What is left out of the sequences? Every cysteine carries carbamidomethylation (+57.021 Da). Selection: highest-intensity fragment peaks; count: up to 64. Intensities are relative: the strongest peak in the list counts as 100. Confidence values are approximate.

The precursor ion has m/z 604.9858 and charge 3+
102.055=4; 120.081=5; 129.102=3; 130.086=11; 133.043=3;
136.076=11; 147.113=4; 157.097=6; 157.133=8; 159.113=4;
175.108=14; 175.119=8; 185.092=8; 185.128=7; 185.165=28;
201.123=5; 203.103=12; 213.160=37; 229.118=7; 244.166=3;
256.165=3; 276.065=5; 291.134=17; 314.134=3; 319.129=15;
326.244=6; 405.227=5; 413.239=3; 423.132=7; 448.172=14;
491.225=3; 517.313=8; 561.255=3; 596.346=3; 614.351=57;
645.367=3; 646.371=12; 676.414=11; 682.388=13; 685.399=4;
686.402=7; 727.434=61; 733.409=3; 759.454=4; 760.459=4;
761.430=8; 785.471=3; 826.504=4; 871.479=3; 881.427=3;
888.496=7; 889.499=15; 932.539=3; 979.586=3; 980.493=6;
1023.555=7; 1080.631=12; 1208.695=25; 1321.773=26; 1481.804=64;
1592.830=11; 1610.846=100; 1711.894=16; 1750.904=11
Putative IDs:
* TTECLQTFRPPPPLR, probability 0.99
Chemical formula: C80H129N23O23S; Matched intensity: 42%
Peaks accounted for:
| m/z | ion |
|---|---|
| 102.055 | imm E |
| 120.081 | imm F |
| 133.043 | imm C(cam) |
| 175.108 | a2 |
| 175.119 | y1 |
| 185.092 | b2-H2O |
| 203.103 | b2 |
| 314.134 | b3-H2O |
| 405.227 | internal-TFR |
| 676.414 | y6 |
| 979.586 | y8 |
| 1080.631 | y9 |
| 1208.695 | y10 |
| 1321.773 | y11 |
| 1481.804 | y12 |
| 1592.830 | y13-H2O |
| 1610.846 | y13 |
| 1711.894 | y14 |

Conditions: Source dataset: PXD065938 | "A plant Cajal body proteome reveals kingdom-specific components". Species of origin: Nicotiana benthamiana. Experimental condition: material: leaf nuclear fractions and isolated Cajal bodies; extract: fluorescence-activated sorted nuclei and particles, crosslink reversed; method: label-free, Orbitrap Exploris 480, top20 HCD; pooled peak list. Proteolysis was carried out with trypsin. Multiply charged fragments may be listed at their singly charged m/z, since the data were charge-deconvoluted.